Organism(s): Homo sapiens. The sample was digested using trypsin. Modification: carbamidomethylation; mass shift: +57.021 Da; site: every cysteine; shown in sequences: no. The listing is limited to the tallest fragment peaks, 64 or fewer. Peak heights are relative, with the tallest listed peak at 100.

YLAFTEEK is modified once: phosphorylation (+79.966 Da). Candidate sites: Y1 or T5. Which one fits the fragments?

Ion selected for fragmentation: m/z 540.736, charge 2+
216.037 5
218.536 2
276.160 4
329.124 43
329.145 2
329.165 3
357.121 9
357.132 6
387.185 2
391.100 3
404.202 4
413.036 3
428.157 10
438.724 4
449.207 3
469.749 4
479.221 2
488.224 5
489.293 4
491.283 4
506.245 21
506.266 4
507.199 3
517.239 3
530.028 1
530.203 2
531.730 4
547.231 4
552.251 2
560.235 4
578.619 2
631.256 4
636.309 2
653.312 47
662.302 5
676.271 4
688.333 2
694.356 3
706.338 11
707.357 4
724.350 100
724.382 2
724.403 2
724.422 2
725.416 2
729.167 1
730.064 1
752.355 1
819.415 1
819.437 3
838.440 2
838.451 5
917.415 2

There is a fit between y4 at 506.245, y5 at 653.312 and y6 at 724.350 and Y1, and none between y4 at 506.245, y5 at 653.312 and y6 at 724.350 and T5. The site is Y1, and the peptide is written Y(+79.97)LAFTEEK.

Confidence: 99%
Ions assigned: {"506.245": "y4", "653.312": "y5 +F", "724.350": "y6 +A", "357.121": "b2 +Y(+79.97)L", "428.157": "b3 +A", "676.271": "b5 +FT", "387.185": "y3-H2O", "706.338": "y6-H2O", "819.415": "y7-H2O", "329.124": "a2", "531.730": "precursor-H2O++"}